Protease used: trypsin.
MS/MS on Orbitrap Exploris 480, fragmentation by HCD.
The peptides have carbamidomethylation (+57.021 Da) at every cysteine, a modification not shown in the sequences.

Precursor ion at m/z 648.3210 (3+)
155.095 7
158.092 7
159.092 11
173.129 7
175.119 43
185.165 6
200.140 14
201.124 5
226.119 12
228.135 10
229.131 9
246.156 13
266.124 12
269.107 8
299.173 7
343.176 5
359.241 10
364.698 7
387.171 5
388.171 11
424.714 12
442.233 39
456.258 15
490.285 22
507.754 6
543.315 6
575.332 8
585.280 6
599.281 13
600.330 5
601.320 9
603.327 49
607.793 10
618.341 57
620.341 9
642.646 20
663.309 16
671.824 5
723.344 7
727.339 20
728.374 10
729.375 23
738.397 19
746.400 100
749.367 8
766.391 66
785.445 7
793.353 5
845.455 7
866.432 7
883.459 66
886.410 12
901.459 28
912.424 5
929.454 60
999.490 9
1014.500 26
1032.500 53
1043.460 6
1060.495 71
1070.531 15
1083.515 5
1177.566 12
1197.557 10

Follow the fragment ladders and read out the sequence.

The precursor at m/z 648.3210 with charge 3+ has a neutral mass of 1941.941 Da.

y series, C-terminal end first, starting from the mass of water plus a proton (19.018):
y1 175.119: +156.101 = R
y2 246.156: +71.037 = A
y3 359.241: +113.085 = L/I
y4 490.285: +131.044 = M
y5 618.341: +128.056 = Q
y6 746.400: +128.059 = Q
y7 883.459: +137.059 = H
y8 1014.500: +131.041 = M
y9 1177.566: +163.066 = Y
The gap from the last y ion to the whole peptide (MH+) is 765.38, which corresponds to an open gap

Here is the b series, read from the N-terminus and starting from a proton (1.007):
b? 343.176: +342.169 = maybe R + W; order not shown
b? 456.258: +113.082 = L/I
b? 603.327: +147.069 = F
b? 766.391: +163.064 = Y
b? 929.454: +163.063 = Y
b? 1060.495: +131.041 = M
b? 1197.557: +137.062 = H

So far the sequence reads <342.169>LFYYMHQQMLAR, with masses in place of the unread parts. Read L as L or I.

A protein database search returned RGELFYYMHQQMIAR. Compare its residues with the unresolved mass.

Gap 342.169 -> RGE (342.165)
Peptide mass: 1941.934 Da (calculated).

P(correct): 0.99
Peak labels: 158.09 y1-NH3; 175.12 y1; 229.13 y2-NH3; 246.16 y2; 266.12 internal HQ; 269.11 internal MH; 343.18 b3; 359.24 y3; 442.23 y7++; 456.26 b4; 490.29 y4; 507.75 y8++; 575.33 a5; 599.28 b9++; 601.32 y5-NH3; 603.33 b5; 618.34 y5; 642.65 precursor-NH3+++; 663.31 b10++; 727.34 b11++; 729.38 y6-NH3; 738.40 a6; 746.40 y6; 749.37 b6-NH3; 766.39 b6; 866.43 y7-NH3; 883.46 y7; 901.46 a7; 912.42 b7-NH3; 929.45 b7; 1014.50 y8; 1032.50 a8; 1043.46 b8-NH3; 1060.50 b8; 1177.57 y9; 1197.56 b9